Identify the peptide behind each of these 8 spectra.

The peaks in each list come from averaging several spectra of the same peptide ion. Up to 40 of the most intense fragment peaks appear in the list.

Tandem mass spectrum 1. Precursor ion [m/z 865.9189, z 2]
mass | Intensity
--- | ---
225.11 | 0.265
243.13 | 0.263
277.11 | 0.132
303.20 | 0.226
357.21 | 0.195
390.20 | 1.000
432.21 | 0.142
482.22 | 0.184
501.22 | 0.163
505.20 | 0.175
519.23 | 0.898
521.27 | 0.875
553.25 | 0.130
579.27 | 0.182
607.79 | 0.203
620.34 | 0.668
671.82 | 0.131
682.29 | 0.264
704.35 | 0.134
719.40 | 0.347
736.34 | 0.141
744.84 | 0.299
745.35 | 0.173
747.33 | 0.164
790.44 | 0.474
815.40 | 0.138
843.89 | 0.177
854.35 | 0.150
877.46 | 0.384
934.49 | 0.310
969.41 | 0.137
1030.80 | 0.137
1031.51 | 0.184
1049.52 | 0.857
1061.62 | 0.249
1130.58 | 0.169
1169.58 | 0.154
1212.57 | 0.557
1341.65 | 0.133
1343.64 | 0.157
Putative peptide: [+42.0106]-SIFEYN[+0.9840]GSAVVAM[+15.9949]VGK - 99%
Mods: acetylation on the N-terminus, deamidation on N6 and oxidation on M13; Formula: C77H119N17O26S; Intensity explained: 75%
Ions assigned:
225.11 → b2-H2O
243.13 → b2
277.11 → int FE
303.20 → y3
357.21 → int SAVV
390.20 → b3
501.22 → b4-H2O
519.23 → b4
521.27 → y5
620.34 → y6
682.29 → b5
719.40 → y7
736.34 → y14-NH3^2+
744.84 → y14^2+
790.44 → y8
854.35 → b7
877.46 → y9
934.49 → y10
1031.51 → y11-H2O
1049.52 → y11
1212.57 → y12
1341.65 → y13

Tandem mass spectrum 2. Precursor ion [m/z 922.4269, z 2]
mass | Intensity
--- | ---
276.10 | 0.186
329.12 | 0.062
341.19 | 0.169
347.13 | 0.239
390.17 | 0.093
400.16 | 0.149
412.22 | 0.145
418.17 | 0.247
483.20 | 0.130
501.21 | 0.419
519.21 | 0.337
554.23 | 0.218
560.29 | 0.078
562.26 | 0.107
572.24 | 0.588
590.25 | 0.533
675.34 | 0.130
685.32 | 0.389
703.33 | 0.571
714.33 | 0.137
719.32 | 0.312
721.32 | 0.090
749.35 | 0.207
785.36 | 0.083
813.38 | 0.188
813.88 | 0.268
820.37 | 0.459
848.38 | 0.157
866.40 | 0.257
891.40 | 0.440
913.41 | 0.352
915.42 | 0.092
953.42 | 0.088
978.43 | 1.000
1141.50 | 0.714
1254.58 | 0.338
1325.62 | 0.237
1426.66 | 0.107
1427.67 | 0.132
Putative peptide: SMGAATALYSATC[+57.0215]FAHGK - 99%
Mods: carbamidomethylation on C13; Formula: C79H122N22O25S2; Intensity explained: 92%
Ions assigned:
276.10 → b3
329.12 → b4-H2O
341.19 → y3
347.13 → b4
390.17 → a5
400.16 → b5-H2O
412.22 → y4
418.17 → b5
501.21 → b6-H2O
519.21 → b6
562.26 → a7
572.24 → b7-H2O
590.25 → b7
675.34 → a8
685.32 → b8-H2O
703.33 → b8
719.32 → y6
749.35 → y14^2+
813.38 → y16^2+
813.88 → y16^2+ iso1
820.37 → y7
848.38 → b9-H2O
866.40 → b9
891.40 → y8
913.41 → p-H2O^2+
953.42 → b10
978.43 → y9
1141.50 → y10
1254.58 → y11
1325.62 → y12
1426.66 → y13
1427.67 → y13 iso1

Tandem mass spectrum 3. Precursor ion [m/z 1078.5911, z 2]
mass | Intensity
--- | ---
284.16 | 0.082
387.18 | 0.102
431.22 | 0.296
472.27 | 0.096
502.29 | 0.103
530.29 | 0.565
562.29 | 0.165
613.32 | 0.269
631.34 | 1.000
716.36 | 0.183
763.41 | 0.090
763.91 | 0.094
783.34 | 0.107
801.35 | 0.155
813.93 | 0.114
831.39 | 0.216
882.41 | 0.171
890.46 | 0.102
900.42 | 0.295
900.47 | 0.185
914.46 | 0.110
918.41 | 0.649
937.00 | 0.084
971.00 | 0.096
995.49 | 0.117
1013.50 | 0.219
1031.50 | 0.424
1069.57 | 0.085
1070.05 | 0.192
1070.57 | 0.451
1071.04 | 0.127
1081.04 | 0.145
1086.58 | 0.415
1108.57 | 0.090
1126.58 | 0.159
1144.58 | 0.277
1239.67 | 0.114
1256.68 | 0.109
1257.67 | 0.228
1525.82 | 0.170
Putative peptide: SPVFVTPTAGIPVSQIWTQK - 90%
Mods: none; Formula: C101H158N24O28; Intensity explained: 54%
Ions assigned:
284.16 → b3
431.22 → b4
502.29 → a5
530.29 → b5
562.29 → y4
613.32 → b6-H2O
631.34 → b6
763.41 → y14^2+
763.91 → y14^2+ iso1
813.93 → y15^2+
890.46 → y7
900.47 → b9
937.00 → y17^2+
1069.57 → p-H2O^2+
1070.05 → p-NH3^2+
1070.57 → b11
1086.58 → y9
1239.67 → y11-NH3
1256.68 → y11
1525.82 → y14

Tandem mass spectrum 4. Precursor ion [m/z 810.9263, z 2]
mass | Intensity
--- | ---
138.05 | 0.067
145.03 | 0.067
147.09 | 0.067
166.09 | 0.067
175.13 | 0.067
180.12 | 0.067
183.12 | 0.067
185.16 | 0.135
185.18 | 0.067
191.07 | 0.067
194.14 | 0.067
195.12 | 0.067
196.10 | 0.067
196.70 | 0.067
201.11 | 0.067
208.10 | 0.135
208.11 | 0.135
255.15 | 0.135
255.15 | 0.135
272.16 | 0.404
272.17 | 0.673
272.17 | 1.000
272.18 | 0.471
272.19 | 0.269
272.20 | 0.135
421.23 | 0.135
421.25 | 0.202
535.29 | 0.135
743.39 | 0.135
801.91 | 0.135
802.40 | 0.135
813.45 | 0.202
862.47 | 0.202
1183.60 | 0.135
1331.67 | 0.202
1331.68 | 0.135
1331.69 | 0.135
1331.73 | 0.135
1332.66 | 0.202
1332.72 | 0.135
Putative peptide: QPLVNQQAAAAAADPR - 90%
Mods: none; Formula: C68H113N23O23; Intensity explained: 29%
Ions assigned:
175.13 → y1
255.15 → y2-NH3
272.18 → y2
421.25 → b4-NH3
535.29 → y11^2+
813.45 → y9
862.47 → b8-NH3
1183.60 → y12
1331.73 → b14-H2O
1332.66 → b14-NH3
1332.72 → b14-H2O iso1

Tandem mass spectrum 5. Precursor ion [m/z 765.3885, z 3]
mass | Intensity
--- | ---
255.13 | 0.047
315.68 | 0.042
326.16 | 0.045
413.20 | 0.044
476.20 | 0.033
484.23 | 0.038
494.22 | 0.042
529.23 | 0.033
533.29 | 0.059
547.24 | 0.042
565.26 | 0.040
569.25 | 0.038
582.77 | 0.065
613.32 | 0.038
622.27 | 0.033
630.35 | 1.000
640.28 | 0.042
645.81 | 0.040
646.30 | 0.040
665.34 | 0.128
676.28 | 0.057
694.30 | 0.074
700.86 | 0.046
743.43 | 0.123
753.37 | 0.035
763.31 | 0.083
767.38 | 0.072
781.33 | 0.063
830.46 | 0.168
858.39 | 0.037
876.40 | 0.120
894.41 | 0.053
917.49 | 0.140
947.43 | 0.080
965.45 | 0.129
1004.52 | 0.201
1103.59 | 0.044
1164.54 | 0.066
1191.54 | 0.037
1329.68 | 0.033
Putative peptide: SASFTAESIAPEVSSSIPSSLAR - 99%
Mods: none; Formula: C98H160N26O37; Intensity explained: 83%
Ions assigned:
315.68 → y6^2+
326.16 → int PEV
413.20 → int PEVS
476.20 → b5-H2O
494.22 → b5
533.29 → y5
547.24 → b6-H2O
565.26 → b6
613.32 → y6-NH3
630.35 → y6
665.34 → y13^2+
676.28 → b7-H2O
694.30 → b7
700.86 → y14^2+
743.43 → y7
763.31 → b8-H2O
781.33 → b8
830.46 → y8
876.40 → b9-H2O
894.41 → b9
917.49 → y9
947.43 → b10-H2O
965.45 → b10
1004.52 → y10
1103.59 → y11
1191.54 → b12
1329.68 → y13

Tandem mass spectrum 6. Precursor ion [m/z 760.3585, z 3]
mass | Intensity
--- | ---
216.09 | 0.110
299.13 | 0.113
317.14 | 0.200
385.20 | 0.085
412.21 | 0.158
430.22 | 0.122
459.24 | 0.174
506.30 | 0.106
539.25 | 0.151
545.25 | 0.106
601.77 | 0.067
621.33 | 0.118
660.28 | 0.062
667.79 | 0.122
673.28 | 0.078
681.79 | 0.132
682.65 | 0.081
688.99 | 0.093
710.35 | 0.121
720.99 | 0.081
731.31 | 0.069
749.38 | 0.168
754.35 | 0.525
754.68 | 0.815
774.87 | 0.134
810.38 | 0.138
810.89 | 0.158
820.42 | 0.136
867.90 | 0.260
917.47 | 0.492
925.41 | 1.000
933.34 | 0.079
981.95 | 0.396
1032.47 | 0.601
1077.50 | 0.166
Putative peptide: TNTIDDAEDKVC[+57.0215]PAQDALFR - 99%
Mods: carbamidomethylation on C12; Formula: C95H151N27O36S; Intensity explained: 93%
Ions assigned:
216.09 → b2
299.13 → b3-H2O
317.14 → b3
412.21 → b4-H2O
430.22 → b4
459.24 → y8^2+
506.30 → y4
539.25 → y9^2+
545.25 → b5
601.77 → b11^2+
621.33 → y5
660.28 → b6
673.28 → b12-NH3^2+
681.79 → b12^2+
710.35 → y12^2+
731.31 → b7
749.38 → y6
754.35 → p-H2O^3+
754.68 → p-NH3^3+
774.87 → y13^2+
810.38 → y14^2+
810.89 → y14^2+ iso1
820.42 → y7
867.90 → y15^2+
917.47 → y8
925.41 → y16^2+
981.95 → y17^2+
1032.47 → y18^2+
1077.50 → y9

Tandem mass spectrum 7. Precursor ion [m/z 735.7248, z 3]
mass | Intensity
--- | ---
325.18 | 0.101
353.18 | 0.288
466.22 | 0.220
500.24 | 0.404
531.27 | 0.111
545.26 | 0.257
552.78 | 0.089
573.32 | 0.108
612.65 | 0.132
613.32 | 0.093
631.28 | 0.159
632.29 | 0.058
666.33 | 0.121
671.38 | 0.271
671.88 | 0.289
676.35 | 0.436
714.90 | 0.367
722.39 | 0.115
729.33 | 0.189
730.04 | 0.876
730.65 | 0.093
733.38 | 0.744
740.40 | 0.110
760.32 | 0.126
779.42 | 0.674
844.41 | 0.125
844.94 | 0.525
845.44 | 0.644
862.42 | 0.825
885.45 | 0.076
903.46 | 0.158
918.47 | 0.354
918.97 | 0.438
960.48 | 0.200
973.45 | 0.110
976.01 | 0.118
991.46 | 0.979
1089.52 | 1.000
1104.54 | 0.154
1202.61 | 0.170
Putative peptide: QQIFMESPVGLRPHLPAER - 90%
Mods: none; Formula: C98H157N29O27S; Intensity explained: 53%
Ions assigned:
353.18 → b3-NH3
500.24 → b4-NH3
573.32 → y10^2+
612.65 → y16^3+
631.28 → b5-NH3
632.29 → b5-NH3 iso1
671.38 → y12^2+
671.88 → y12^2+ iso1
714.90 → y13^2+
722.39 → y6
730.04 → p-NH3^3+
733.38 → b13-H2O^2+
760.32 → b6-NH3
779.42 → y14^2+
844.94 → y15^2+
845.44 → y15^2+ iso1
918.47 → y16^2+
918.97 → y16^2+ iso1

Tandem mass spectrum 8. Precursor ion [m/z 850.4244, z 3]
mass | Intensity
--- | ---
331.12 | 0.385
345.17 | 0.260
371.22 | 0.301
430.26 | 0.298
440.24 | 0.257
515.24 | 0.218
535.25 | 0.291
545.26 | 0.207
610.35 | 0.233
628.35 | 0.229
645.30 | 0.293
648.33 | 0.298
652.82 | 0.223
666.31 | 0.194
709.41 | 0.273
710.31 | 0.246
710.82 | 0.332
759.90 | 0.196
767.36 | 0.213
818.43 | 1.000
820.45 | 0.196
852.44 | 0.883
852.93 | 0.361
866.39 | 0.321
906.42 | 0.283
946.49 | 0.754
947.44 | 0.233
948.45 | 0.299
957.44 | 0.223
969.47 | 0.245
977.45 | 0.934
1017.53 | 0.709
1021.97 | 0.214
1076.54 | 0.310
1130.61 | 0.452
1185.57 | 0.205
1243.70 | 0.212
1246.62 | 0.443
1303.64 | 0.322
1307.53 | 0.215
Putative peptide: TNDIAGDGC[+57.0215]TTSIILAQGLIAEGMK - 90%
Mods: carbamidomethylation on C9; Formula: C106H181N29O39S2; Intensity explained: 31%
Ions assigned:
331.12 → b3
515.24 → b5
535.25 → y5
648.33 → y6
818.43 → y8
946.49 → y9
1017.53 → y10
1130.61 → y11
1243.70 → y12

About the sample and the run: Derived from Zea mays. The data were collected using CID fragmentation.